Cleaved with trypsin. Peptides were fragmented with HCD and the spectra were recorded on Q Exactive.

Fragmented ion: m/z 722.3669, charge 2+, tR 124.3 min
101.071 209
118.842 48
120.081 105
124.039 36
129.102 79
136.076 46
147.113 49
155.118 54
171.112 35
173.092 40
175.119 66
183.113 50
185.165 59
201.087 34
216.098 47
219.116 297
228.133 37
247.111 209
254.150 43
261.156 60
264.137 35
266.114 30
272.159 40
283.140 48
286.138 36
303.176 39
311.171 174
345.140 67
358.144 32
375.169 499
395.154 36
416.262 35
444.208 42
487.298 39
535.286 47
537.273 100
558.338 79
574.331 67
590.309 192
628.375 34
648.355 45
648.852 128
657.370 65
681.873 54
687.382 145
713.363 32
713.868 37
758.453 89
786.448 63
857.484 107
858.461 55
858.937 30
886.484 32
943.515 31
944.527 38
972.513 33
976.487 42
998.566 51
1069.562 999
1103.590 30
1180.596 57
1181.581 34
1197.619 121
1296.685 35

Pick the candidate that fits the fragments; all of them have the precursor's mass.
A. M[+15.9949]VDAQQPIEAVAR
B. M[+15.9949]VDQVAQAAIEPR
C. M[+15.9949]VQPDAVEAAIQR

Which one? C, M[+15.9949]VQPDAVEAAIQR. Compare the matched b and y ions: 6 for A, 5 for B and 16 for C.

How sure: high, 99%
Matched peaks: y_1 +R = 175.119; y_2 +Q = 303.176; y_3 +I = 416.262; y_4 +A = 487.298; y_5 +A = 558.338; y_6 +E = 687.382; y_7 +V = 786.448; y_8 +A = 857.484; y_9 +D = 972.513; y_10 +P = 1069.562; y_10(2+) = 535.286; y_11 +Q = 1197.619; y_12 +V = 1296.685; y_12(2+) = 648.852; b_2 +M[+15.9949]V = 247.111; b_3 +Q = 375.169; y_11-NH3 = 1180.596; y_11-H2O(2+) = 590.309; b_2-CH4SO = 183.113; b_3-CH4SO = 311.171; b_3-NH3 = 358.144; a_2 = 219.116; parent-H2O(2+) = 713.363; int(AV) = 171.112; int(EA-CO) = 173.092; int(EA) = 201.087; int(VQ) = 228.133; int(DAV) = 286.138; Q immonium = 101.071; parent-H2O(2+) 13C = 713.868